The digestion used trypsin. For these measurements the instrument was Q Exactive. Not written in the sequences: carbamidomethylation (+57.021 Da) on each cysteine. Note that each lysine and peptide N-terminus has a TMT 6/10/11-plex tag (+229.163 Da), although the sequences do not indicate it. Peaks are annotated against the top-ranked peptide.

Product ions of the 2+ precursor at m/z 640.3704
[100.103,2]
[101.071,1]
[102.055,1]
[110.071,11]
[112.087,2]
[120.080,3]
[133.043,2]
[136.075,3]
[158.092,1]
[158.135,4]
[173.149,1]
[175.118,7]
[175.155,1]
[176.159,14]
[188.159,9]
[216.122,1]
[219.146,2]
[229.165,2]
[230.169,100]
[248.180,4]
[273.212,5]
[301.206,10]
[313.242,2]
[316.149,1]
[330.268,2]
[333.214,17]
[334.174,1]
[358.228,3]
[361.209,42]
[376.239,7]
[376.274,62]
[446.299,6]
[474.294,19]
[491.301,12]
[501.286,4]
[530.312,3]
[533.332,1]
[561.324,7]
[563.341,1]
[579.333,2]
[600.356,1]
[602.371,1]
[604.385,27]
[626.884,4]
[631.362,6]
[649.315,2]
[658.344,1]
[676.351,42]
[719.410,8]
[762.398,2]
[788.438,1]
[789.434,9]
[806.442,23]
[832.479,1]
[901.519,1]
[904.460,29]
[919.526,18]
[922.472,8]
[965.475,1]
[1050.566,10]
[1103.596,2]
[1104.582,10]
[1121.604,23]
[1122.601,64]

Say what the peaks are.
376.274 = y1 +K | 491.301 = y2 +D | 604.385 = y3 +I | 719.410 = y4 +D | 806.442 = y5 +S | 919.526 = y6 +I | 361.209 = b1 +M | 474.294 = b2 +I | 561.324 = b3 +S | 676.351 = b4 +D | 789.434 = b5 +I | 904.460 = b6 +D | 788.438 = y5-H2O | 901.519 = y6-H2O | 658.344 = b4-H2O | 333.214 = a1 | 446.299 = a2 | 533.332 = a3 | 631.362 = prec-H2O²⁺ | 316.149 = ISD internal | 230.169 = intact tag

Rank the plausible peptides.
MISDIDK
Match confidence: 99%

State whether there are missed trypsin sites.
None present.

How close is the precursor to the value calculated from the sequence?
The calculated value is m/z 640.3702, and the resulting error is +0.3 ppm.

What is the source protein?
EF-hand domain-containing protein (NEMVEDRAFT_v1g106028, A7S690), residues 62 to 68.